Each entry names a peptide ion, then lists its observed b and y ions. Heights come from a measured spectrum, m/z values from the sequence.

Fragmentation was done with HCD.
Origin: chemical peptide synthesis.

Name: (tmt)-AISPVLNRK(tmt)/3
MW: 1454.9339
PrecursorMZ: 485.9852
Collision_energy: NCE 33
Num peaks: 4
376.276 50 y1
501.323 100 b3
578.374 50 y8++
697.445 100 b5

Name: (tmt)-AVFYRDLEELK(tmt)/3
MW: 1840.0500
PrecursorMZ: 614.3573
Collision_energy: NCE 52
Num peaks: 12
301.207 100 b1
376.276 43 y1
400.276 93 b2
433.758 2 b5++
489.360 18 y2
491.271 7 b6++
547.344 50 b3
612.335 1 b8++
618.402 7 y3
710.407 8 b4
747.445 3 y4
860.529 1 y5

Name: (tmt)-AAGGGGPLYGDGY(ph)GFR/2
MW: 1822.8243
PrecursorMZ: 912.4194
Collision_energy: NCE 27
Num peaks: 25
175.119 15 y1
301.207 22 b1
322.187 2 y2
372.244 17 b2
379.209 3 y3
429.266 8 b3
486.287 7 b4
543.309 9 b5
600.330 13 b6
622.238 1 y4
679.260 100 y5
794.287 9 y6
810.467 14 b8
851.308 16 y7
973.530 17 b9
1014.372 9 y8
1030.552 10 b10
1145.579 56 b11
1224.509 5 y10
1281.530 3 y11
1338.551 3 y12
1395.573 2 y13
1445.630 3 b13
1452.594 6 y14
1649.720 3 b15

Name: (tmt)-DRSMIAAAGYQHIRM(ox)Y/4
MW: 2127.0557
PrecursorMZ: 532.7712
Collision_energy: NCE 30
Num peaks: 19
182.081 7 y1
251.153 4 b2++
345.197 2 b1
368.184 15 y5++
452.250 4 b6++
485.218 11 y3
487.768 22 b7++
510.928 17 b12+++
523.287 20 b8++
548.622 4 b13+++
551.797 100 b9++
598.302 17 y4
600.656 4 b14+++
633.329 33 b10++
648.811 2 y11++
697.358 30 b11++
735.361 13 y5
863.419 2 y6
1102.588 2 b9

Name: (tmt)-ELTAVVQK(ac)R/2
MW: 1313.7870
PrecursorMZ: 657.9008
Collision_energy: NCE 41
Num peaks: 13
175.119 96 y1
345.224 15 y2
359.213 100 b1
472.297 30 b2
572.352 13 y4
573.345 63 b3
644.382 91 b4
671.420 5 y5
742.457 13 y6
743.450 60 b5
842.518 11 b6
843.505 29 y7
956.589 9 y8

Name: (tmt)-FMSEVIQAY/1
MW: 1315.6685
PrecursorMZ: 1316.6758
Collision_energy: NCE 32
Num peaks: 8
377.239 15 b1
508.279 16 b2
595.311 14 b3
724.354 100 b4
823.422 90 b5
936.506 49 b6
1064.565 34 b7
1135.602 12 b8

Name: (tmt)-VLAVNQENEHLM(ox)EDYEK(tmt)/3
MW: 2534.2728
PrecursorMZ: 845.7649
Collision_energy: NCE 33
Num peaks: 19
329.239 33 b1
376.276 61 y1
442.323 25 b2
505.318 20 y2
513.360 65 b3
612.428 50 b4
655.318 19 y8++
668.382 100 y3
682.362 84 b10++
726.471 27 b5
738.904 19 b11++
783.409 40 y4
854.530 19 b6
912.451 39 y5
983.572 25 b7
1059.487 23 y6
1097.615 16 b8
1172.571 19 y7
1226.658 67 b9

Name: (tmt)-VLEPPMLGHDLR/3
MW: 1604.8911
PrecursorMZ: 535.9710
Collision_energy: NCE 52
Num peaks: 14
175.119 38 y1
270.648 5 y4++
288.203 77 y2
299.159 1 y5++
329.239 100 b1
403.230 8 y3
442.323 78 b2
540.289 2 y4
571.365 99 b3
597.310 9 y5
668.418 8 b4
710.394 6 y6
841.435 2 y7
938.488 2 y8

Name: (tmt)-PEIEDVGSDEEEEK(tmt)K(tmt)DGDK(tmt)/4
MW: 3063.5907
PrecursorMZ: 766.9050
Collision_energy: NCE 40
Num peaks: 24
376.276 100 y1
456.266 59 b2
459.960 6 y6+++
491.303 4 y2
502.975 4 y7+++
510.808 4 y5++
545.989 4 y8+++
548.324 50 y3
569.350 31 b3
589.003 7 y9+++
632.017 13 y10+++
663.351 13 y4
689.437 6 y6++
698.392 20 b4
751.400 6 y14+++
813.419 89 b5
870.451 9 y17+++
912.488 13 b6
947.522 7 y10++
969.509 11 b7
1048.552 7 y12++
1077.062 9 y13++
1171.568 19 b9
1300.611 6 b10

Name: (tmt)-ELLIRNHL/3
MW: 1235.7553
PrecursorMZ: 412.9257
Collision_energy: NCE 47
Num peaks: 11
132.102 9 y1
269.161 7 y2
359.213 100 b1
427.787 10 b5++
472.297 64 b2
484.808 3 b6++
539.305 4 y4
585.381 41 b3
652.389 3 y5
698.465 7 b4
765.473 2 y6

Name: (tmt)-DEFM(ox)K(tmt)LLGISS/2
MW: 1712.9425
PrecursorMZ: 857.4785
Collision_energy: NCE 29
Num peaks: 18
193.082 7 y2
345.197 43 b1
474.240 27 b2
476.271 4 y5
563.304 17 b5++
589.356 3 y6
619.846 46 b6++
620.862 8 y9++
621.308 11 b3
676.388 85 b7++
704.899 76 b8++
761.441 100 b9++
768.344 5 b4
804.957 50 b10++
946.613 6 y7
1238.686 2 b6
1240.717 3 y9
1369.760 4 y10